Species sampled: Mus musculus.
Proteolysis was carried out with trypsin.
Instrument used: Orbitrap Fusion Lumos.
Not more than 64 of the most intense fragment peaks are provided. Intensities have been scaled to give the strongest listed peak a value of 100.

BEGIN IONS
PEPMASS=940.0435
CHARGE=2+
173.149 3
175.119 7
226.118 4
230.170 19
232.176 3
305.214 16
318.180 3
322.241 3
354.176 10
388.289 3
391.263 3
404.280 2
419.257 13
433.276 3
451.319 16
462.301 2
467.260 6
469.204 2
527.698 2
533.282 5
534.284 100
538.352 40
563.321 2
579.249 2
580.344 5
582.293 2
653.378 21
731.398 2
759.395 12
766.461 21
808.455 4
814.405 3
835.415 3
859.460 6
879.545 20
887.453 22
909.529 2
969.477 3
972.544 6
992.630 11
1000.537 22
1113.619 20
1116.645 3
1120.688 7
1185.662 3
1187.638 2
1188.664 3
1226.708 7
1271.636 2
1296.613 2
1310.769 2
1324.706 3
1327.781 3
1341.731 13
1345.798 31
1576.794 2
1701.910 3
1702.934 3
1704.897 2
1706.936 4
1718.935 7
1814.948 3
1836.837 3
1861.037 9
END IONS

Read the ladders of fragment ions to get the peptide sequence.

The precursor's neutral mass is 1878.072 Da, given m/z 940.0435 and charge 2+.

y ladder (C-terminus first), start = water + proton (19.018):
y1 451.319: +432.301 = K(+304.21)
y2 538.352: +87.033 = S
y3 653.378: +115.026 = D
y4 766.461: +113.083 = L/I
y5 879.545: +113.084 = L/I
y6 992.630: +113.085 = L/I
y7 1120.688: +128.058 = Q
y9 1345.798: +225.110 = a gap that fits P + Q (order open)
MH+ exceeds the last y ion by 533.28, corresponding to a gap that fits D + N, after taking off the terminal +304.21 (order open)

b ions: N-terminus first, starting mass one proton (1.007):
b1 419.257: +418.250 = N with the terminal +304.21
b2 534.284: +115.027 = D
b4 759.395: +225.111 = a gap that fits P + Q (order open)
b5 887.453: +128.058 = Q
b6 1000.537: +113.084 = L/I
b7 1113.619: +113.082 = L/I
b8 1226.708: +113.089 = L/I
b9 1341.731: +115.023 = D
Between the last b ion and the whole peptide (MH+ - H2O): 519.34 = a gap that fits K(+304.21) + S (order open)

Putting the steps together: [TMTpro]-ND[gap 225.111]QLLLDSK[TMTpro]. This is not a full sequence. L is written for L/I.

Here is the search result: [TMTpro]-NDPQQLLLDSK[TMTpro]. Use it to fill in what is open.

The gap of 225.111 is PQ, calculated 225.111.
Whole peptide: calculated 1878.071 Da, measured 1878.072.

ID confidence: confident, 99%
Marked peaks:
534.284 → b(2)
538.352 → y(2)
1345.798 → y(9)
1000.537 → b(6)
887.453 → b(5)
766.461 → y(4)
653.378 → y(3)
879.545 → y(5)
1113.619 → b(7)
305.214 → tag ion
451.319 → y(1)
1341.731 → b(9)
419.257 → b(1)
759.395 → b(4)
992.630 → y(6)
354.176 → PQQ internal
1226.708 → b(8)
1120.688 → y(7)
859.460 → a(5)
467.260 → PQQL internal
972.544 → a(6)
580.344 → PQQLL internal
226.118 → PQ internal
391.263 → a(1)
1324.706 → b(9)-17
1327.781 → y(9)-18
731.398 → a(4)
469.204 → DPQQ internal